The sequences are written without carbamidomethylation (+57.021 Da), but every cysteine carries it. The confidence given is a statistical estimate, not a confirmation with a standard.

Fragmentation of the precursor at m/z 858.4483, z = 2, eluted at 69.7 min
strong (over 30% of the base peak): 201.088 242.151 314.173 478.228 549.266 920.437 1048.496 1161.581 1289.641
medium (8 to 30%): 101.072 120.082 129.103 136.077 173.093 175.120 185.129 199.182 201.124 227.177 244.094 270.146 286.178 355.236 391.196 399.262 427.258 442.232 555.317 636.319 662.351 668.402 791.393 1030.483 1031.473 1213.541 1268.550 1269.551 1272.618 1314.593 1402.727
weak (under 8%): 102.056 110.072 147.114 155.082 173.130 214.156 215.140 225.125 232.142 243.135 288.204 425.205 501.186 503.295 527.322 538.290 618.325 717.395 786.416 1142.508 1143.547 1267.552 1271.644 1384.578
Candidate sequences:
1. AEILQLQEELASSER: 0.99
PTMs: none | Elemental formula: C72H122N20O28 | Calculated monoisotopic mass: 1714.8737 Da | Precursor mass error: +4.8 ppm | Matched intensity: 79% | Cleavages seen: 12 of 14 | From protein: Myosin-10 (MYH10, P35580) | Protein positions: 1687-1701 | Organism: Homo sapiens
Fragment ions:
175.120 → y1
391.196 → y3
478.228 → y4
549.266 → y5
662.351 → y6
791.393 → y7
920.437 → y8
1048.496 → y9
1161.581 → y10
1289.641 → y11
1402.727 → y12
201.088 → b2
314.173 → b3
427.258 → b4
555.317 → b5
668.402 → b6
1030.483 → y9-H2O
1031.473 → y9-NH3
1272.618 → y11-NH3
636.319 → y11-H2O++
538.290 → b5-NH3
173.093 → a2
286.178 → a3
399.262 → a4
527.322 → a5
185.129 → LA internal
199.182 → IL-CO internal
214.156 → LQ-CO internal
215.140 → EI-CO internal
225.125 → EI-H2O internal
227.177 → IL internal
242.151 → LQ internal
243.135 → EI internal
355.236 → ILQ internal
101.072 → immonium Q
102.056 → immonium E

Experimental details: Organism of origin: Homo sapiens. Recorded for this sample: material: kidney tissue; method: LC-MS/MS, Q Exactive HF. Which fragmentation method? HCD.